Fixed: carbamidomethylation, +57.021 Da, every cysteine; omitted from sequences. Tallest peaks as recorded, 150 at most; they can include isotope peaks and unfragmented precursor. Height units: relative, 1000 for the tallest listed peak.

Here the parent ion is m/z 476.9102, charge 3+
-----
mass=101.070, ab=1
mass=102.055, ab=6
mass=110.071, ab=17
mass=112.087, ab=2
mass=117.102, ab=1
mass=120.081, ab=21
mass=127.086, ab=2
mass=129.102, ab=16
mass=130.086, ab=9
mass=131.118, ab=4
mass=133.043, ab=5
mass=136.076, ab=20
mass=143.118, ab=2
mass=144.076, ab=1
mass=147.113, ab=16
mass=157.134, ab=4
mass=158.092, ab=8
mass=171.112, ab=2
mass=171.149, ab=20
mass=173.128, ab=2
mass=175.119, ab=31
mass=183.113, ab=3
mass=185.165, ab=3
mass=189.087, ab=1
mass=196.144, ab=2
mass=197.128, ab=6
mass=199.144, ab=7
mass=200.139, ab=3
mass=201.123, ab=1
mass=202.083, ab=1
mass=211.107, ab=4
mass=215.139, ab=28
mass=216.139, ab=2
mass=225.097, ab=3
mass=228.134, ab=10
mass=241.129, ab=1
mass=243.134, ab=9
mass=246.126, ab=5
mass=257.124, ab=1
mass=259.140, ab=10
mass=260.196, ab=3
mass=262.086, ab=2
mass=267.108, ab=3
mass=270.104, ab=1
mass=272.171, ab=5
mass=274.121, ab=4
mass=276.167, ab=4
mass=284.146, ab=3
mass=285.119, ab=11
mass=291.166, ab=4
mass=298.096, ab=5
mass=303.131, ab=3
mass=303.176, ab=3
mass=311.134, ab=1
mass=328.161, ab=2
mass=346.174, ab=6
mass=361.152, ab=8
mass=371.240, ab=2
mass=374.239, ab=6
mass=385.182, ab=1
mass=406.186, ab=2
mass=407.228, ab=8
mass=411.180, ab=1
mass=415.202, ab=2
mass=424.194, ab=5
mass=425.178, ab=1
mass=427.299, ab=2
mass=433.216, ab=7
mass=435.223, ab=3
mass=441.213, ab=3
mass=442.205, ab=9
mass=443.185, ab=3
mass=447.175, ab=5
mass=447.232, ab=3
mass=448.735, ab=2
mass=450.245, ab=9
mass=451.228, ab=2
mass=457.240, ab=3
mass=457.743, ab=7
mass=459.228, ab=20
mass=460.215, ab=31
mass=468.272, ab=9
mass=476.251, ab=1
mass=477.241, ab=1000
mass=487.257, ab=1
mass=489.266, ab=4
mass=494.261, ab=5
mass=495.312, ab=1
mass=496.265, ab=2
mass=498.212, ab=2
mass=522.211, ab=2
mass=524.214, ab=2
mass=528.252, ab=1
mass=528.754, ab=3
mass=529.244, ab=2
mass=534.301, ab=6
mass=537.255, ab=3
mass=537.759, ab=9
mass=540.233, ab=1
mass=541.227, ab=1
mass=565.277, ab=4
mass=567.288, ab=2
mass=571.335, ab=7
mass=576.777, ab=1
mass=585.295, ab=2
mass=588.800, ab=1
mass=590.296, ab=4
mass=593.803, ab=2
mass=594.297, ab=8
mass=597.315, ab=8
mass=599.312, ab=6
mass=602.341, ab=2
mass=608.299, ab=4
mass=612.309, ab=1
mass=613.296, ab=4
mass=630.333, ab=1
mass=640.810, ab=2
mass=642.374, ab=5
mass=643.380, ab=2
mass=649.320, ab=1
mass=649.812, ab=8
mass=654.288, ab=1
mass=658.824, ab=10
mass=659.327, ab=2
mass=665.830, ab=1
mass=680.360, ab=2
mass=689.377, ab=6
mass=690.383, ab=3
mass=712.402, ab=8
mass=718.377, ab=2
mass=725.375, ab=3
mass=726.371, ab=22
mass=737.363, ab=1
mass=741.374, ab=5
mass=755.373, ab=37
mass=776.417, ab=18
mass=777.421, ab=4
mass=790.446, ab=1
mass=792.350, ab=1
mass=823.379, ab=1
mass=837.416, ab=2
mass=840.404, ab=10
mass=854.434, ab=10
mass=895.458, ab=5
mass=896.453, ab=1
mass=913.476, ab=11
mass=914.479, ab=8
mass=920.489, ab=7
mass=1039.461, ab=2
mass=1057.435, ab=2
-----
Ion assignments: 147.113 = y(1), 260.196 = y(2), 374.239 = y(3), 489.266 = y(4), 689.377 = y(6), 776.417 = y(7), 913.476 = y(8), 457.240 = y(8) 2+, 537.255 = y(9) 2+, 593.803 = y(10) 2+, 243.134 = b(2), 129.102 = y(1)-H2O, 130.086 = y(1)-NH3, 895.458 = y(8)-H2O, 215.139 = a(2), 411.180 = internal LCH, 498.212 = internal LCHS, 102.055 = Imm-E, 110.071 = Imm-H, 133.043 = Imm-C(cam), 690.383 = y(6) 13C, 777.421 = y(7) 13C, 914.479 = y(8) 13C
Match: LELCHSSLDNLK
Certainty: 99%
Modified residues: only the fixed ones
Bond coverage: 9 of 11
From protein: Uncharacterized protein (SMACR_05521, A0A8S8ZW50)
Position in protein: 157-168
Organism: Sordaria macrospora
Precursor neutral mass: 1427.709 Da
Order not fixed by the main ion series: L1-E2, S7-L8
Apparently also in the isolation window: M[Oxidation]NVYFNEASGNKYVPR, charge 4, m/z 476.98; its peaks: 175.119 = y(1), 262.086 = b(2), 272.171 = y(2), 361.152 = b(3), 371.240 = y(3), 524.214 = b(4), 534.301 = y(4), 920.489 = y(8)

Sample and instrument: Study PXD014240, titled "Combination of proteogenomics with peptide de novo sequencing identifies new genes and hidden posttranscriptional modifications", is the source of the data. Sample species: Sordaria macrospora. Experimental condition: strain: R19027 (wild type); genotype: wild type; genome: PRJNA391581; material: mycelium; time: 7 days; medium: BMM liquid medium; method: trypsin digestion, pH 8. Proteolytic enzyme: trypsin.